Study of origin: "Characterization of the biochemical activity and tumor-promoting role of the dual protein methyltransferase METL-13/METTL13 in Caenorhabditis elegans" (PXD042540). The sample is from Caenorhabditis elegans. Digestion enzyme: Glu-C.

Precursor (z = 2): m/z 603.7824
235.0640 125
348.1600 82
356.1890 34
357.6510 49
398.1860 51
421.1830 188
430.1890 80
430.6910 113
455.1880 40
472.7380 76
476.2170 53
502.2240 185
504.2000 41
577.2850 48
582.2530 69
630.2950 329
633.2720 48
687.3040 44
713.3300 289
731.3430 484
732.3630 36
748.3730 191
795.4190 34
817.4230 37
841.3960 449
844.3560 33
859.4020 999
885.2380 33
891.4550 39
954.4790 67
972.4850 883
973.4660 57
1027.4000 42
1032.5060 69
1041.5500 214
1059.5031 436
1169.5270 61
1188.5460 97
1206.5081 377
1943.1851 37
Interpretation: (+26.02)-LSQM(+15.99)QTQISE
Reliability: 0.70
Alternatives: anything else (0.30)
Neutral mass: 1205.550 Da
Fragment assignments:
577.2850: y(5)
630.2950: b(5)
713.3300: b(6)-H2O
731.3430: b(6)
841.3960: b(7)-H2O
859.4020: b(7)
954.4790: b(8)-H2O
972.4850: b(8)